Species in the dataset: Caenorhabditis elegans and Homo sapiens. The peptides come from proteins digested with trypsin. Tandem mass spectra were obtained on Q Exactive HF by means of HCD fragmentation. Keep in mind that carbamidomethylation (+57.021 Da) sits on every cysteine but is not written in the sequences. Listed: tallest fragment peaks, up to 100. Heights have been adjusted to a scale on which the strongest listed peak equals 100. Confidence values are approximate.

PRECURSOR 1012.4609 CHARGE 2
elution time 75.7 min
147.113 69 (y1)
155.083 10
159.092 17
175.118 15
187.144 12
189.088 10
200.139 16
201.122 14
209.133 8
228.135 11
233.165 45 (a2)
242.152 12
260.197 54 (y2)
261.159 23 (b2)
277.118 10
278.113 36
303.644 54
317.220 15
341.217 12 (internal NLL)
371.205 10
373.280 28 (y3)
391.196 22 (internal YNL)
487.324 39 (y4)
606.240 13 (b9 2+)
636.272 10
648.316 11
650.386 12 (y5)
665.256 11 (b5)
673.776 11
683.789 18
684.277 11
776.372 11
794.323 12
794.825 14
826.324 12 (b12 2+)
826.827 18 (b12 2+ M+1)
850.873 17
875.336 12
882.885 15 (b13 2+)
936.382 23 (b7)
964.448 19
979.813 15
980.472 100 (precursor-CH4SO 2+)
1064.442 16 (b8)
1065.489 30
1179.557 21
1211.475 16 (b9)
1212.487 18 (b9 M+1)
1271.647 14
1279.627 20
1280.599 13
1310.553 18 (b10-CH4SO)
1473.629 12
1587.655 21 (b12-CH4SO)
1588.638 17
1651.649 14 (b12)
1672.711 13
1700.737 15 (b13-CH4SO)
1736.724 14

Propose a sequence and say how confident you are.
LFECDRDQM(ox)YYNLLK
Estimated probability: 99%
Other candidates: none in contention

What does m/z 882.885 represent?
m/z 882.885 = b13 2+; the first 13 residues (LFECDRDQMYYNL), charge 2+.

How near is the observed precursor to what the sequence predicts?
The calculated value is m/z 1012.4662, and the resulting error is -5.3 ppm.